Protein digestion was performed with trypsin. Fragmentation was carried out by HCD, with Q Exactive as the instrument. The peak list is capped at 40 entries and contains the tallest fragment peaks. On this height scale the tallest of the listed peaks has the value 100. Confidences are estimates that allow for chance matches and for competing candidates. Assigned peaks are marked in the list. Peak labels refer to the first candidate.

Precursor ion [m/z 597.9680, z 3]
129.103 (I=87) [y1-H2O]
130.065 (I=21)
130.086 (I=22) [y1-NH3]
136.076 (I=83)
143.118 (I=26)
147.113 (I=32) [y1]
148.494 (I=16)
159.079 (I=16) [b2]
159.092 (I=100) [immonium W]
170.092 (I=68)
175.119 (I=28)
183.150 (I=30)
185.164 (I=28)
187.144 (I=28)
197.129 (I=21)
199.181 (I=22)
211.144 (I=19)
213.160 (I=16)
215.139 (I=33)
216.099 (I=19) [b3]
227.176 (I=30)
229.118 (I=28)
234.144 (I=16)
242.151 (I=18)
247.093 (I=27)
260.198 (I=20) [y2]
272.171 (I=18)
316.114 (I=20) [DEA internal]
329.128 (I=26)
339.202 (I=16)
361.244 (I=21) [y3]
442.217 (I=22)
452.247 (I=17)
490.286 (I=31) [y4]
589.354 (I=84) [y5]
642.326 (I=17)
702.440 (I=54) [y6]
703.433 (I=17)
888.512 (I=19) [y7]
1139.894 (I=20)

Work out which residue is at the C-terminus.
K = lysine.

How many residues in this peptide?
Its length is 16 residues.

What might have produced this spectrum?
1. GTGLDEAMEWLVETLK [very strong, 99%]

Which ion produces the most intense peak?
m/z: 159.092 | Ion: immonium W | Description: the immonium ion of tryptophan

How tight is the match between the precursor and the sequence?
Computed m/z 597.9660, giving +3.4 ppm error.

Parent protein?
ADP-ribosylation factor-like protein 1 (ARL1, P40616), residues 163 to 178.

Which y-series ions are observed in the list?
y1, y2, y3, y4, y5, y6 and y7.